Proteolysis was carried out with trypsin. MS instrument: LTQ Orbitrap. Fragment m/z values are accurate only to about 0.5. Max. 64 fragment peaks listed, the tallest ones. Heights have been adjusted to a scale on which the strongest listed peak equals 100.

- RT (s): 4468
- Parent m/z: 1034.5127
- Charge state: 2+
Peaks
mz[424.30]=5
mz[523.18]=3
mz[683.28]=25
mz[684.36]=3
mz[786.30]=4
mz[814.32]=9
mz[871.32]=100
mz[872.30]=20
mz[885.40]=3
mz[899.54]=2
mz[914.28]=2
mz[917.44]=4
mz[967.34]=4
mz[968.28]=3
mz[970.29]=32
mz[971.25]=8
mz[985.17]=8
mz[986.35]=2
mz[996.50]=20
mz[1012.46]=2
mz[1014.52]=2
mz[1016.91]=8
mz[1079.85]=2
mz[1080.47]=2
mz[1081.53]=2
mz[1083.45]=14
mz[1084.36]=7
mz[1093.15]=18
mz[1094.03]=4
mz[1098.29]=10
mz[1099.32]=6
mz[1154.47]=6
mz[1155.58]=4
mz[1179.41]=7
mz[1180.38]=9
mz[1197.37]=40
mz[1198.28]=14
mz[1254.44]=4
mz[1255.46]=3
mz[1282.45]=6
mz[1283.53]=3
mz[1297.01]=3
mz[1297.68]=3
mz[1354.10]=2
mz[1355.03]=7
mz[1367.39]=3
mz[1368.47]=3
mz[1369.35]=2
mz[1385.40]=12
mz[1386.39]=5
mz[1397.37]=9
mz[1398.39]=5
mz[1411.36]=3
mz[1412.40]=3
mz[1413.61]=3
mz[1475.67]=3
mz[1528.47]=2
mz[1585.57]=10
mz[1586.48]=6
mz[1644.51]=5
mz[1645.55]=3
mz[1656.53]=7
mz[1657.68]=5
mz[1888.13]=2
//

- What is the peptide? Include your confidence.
  GQLIAGMDQALVGMC[Carbamidomethyl]VNER[Label:13C(6)] (confident)

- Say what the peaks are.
  424.30: y3, 683.28: y5, 684.36: y5 isotope, 786.30: b8, 814.32: y6, 871.32: y7, 872.30: y7 isotope, 885.40: y16++, 914.28: b9, 967.34: b10-H2O, 970.29: y8, 971.25: y8 isotope, 985.17: b10, 986.35: b10 isotope, 1080.47: b11-H2O, 1083.45: y9, 1084.36: y9 isotope, 1098.29: b11, 1099.32: b11 isotope, 1154.47: y10, 1155.58: y10 isotope, 1179.41: b12-H2O, 1180.38: b12-NH3, 1197.37: b12, 1198.28: b12 isotope, 1254.44: b13, 1255.46: b13 isotope, 1282.45: y11, 1283.53: y11 isotope, 1367.39: b14-H2O, 1385.40: b14, 1386.39: b14 isotope, 1397.37: y12, 1398.39: y12 isotope, 1585.57: y14, 1586.48: y14 isotope, 1644.51: b16, 1645.55: b16 isotope, 1656.53: y15, 1657.68: y15 isotope